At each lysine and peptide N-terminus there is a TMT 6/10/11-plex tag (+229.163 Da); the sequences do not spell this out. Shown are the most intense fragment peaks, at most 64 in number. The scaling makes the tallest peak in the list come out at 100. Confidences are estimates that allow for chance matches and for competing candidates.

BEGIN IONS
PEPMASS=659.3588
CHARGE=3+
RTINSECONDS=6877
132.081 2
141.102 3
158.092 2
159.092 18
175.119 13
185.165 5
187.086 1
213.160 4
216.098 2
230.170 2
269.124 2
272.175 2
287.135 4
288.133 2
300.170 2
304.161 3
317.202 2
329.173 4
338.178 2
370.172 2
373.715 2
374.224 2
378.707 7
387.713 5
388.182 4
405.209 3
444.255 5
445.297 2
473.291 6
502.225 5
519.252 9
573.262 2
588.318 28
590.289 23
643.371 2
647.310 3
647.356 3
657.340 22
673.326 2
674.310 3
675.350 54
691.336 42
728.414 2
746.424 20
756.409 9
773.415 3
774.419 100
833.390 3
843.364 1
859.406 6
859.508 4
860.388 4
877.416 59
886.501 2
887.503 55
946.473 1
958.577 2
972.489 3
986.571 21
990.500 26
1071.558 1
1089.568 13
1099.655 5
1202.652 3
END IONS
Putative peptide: SGVDSVIVLWTANTER (99%)
Elemental formula: C84[13C]4H143N22[15N]O28; Monoisotopic mass: 1975.0577 Da; Error: -1.6 ppm; Intensity explained: 92%; Backbone bonds with an ion: 15 of 15; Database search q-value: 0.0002; From protein: Inositol-3-phosphate synthase (Inos, O97477); Position in protein: 221-236; Measured neutral mass: 1975.055 Da
Annotation: 158.092 -> y1-NH3, 159.092 -> immonium W, 175.119 -> y1, 185.165 -> int. VI-CO, 213.160 -> int. VI, 216.098 -> int. NT, 230.170 -> cleaved tag, 272.175 -> int. LW-CO, 287.135 -> y2-NH3, 288.133 -> int. WT, 300.170 -> int. LW, 304.161 -> y2, 317.202 -> b1, 374.224 -> b2, 388.182 -> y3-NH3, 405.209 -> y3, 445.297 -> a3, 473.291 -> b3, 502.225 -> y4-NH3, 519.252 -> y4, 573.262 -> y5-NH3, 588.318 -> b4, 590.289 -> y5, 647.356 -> a5, 657.340 -> b5-H2O, 673.326 -> y6-H2O, 674.310 -> y6-NH3, 675.350 -> b5, 691.336 -> y6, 746.424 -> a6, 756.409 -> b6-H2O, 774.419 -> b6, 859.406 -> y7-H2O, 859.508 -> a7, 860.388 -> y7-NH3, 877.416 -> y7, 887.503 -> b7, 958.577 -> a8, 972.489 -> y8-H2O, 986.571 -> b8, 990.500 -> y8, 1071.558 -> y9-H2O, 1089.568 -> y9, 1099.655 -> b9, 1202.652 -> y10

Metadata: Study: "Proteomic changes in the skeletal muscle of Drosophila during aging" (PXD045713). The sample is from Drosophila melanogaster. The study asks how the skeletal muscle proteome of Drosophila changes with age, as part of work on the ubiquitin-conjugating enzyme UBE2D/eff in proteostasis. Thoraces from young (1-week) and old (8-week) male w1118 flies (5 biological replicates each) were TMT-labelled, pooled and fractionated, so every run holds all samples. Conditions of this sample: run type: fraction series; strain: w1118; material: thorax (skeletal muscle), male; mixed conditions: age 1 week and 8 weeks; fraction: 2. Protease for the digest: trypsin. Fragmentation was carried out by HCD, with Orbitrap Fusion as the instrument.